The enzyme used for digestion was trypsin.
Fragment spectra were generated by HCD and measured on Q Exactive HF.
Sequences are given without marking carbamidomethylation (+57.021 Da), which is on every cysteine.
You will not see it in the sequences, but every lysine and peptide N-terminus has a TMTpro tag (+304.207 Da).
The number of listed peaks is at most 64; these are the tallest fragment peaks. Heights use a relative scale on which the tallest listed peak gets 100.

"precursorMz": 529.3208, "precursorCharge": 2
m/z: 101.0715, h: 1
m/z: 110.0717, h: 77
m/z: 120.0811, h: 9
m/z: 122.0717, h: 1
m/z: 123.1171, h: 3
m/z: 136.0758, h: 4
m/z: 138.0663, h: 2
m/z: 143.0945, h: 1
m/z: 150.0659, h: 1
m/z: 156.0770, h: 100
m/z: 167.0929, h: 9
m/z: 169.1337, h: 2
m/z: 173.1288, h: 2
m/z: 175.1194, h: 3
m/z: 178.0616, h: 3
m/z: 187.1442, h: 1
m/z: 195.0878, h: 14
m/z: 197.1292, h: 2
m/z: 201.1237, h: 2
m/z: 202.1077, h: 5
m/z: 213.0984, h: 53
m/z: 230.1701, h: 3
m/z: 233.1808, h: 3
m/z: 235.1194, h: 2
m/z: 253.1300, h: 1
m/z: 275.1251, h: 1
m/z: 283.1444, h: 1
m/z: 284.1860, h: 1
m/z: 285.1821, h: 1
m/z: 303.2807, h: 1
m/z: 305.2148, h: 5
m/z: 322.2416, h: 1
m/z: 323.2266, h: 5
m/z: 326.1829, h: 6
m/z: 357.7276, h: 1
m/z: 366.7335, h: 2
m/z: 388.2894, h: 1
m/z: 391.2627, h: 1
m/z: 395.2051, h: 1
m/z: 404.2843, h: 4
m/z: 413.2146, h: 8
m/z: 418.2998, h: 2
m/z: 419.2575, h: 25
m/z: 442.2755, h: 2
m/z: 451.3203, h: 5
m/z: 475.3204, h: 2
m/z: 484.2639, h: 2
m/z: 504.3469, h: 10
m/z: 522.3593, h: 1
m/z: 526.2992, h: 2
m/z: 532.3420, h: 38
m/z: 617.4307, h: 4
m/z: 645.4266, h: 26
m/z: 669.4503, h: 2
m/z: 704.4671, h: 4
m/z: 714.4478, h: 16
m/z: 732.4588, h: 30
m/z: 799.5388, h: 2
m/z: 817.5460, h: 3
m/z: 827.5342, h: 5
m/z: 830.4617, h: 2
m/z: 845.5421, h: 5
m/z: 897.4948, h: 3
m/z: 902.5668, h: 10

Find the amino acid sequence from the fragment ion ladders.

The neutral mass calculated from the precursor m/z 529.3208 and charge 2+ is 1056.627 Da.

y ladder (C-terminus first), start = water + proton (19.018):
y1 156.0770: +137.0592 = H
y2 213.0984: +57.0214 = G
y3 326.1829: +113.0845 = L/I
y4 413.2146: +87.0317 = S
y5 526.2992: +113.0846 = L/I
Last y ion to MH+: 531.34 = a gap (could be A + R, or L/I + N, or Q + V, after taking off the terminal +304.21, in either order)

b fragments, read from the N-terminus, starting with one proton (1.007):
b1 419.2575: +418.2502 = N with the terminal +304.21
b2 532.3420: +113.0845 = L/I
b3 645.4266: +113.0846 = L/I
b4 732.4588: +87.0322 = S
b5 845.5421: +113.0833 = L/I
b6 902.5668: +57.0247 = G
Spacing between the final b ion and MH+ minus water: 137.06 = H

Matched to NLLSLGH, 1056.625 Da calc. Telling L from I takes more than these masses.

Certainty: 99%
Annotated peaks:
156.0770 → y1
213.0984 → y2
326.1829 → y3
413.2146 → y4
526.2992 → y5
419.2575 → b1
532.3420 → b2
645.4266 → b3
732.4588 → b4
845.5421 → b5
902.5668 → b6
138.0663 → y1-H2O
195.0878 → y2-H2O
395.2051 → y4-H2O
714.4478 → b4-H2O
827.5342 → b5-H2O
391.2627 → a1
504.3469 → a2
617.4307 → a3
704.4671 → a4
817.5460 → a5
173.1288 → internal-LS-CO
201.1237 → internal-LS
110.0717 → immonium H
305.2148 → tag ion